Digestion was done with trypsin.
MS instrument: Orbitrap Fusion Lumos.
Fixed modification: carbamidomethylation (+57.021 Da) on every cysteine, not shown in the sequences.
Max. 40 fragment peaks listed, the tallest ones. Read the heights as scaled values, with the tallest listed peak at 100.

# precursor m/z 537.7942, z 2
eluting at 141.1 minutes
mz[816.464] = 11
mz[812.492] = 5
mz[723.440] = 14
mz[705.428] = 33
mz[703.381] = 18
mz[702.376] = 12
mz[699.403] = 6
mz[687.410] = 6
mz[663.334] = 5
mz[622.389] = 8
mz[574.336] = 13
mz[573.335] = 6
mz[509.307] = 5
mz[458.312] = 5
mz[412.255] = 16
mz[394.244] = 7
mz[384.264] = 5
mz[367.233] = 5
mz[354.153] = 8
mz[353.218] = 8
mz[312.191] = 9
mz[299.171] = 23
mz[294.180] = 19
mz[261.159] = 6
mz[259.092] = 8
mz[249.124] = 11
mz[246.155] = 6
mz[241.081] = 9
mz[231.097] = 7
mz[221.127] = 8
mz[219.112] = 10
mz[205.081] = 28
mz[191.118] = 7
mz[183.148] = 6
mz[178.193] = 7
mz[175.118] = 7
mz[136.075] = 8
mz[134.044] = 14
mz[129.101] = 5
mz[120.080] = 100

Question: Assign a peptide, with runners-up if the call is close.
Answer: QGLLPLTFAD [high, 99%]

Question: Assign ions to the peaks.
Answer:
134.044,y1
205.081,y2
663.334,y6
299.171,b3
412.255,b4
509.307,b5
622.389,b6
723.440,b7
394.244,b4-H2O
705.428,b7-H2O
191.118,FA-CO internal
219.112,FA internal
221.127,TF-CO internal
249.124,TF internal
294.180,PLT-H2O internal
312.191,PLT internal
120.080,imm F

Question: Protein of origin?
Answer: Aconitate hydratase, mitochondrial (ACO2, Q99798), residues 702 to 711.

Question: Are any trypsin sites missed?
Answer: None were missed.

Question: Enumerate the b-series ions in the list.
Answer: b3, b4, b5, b6 and b7.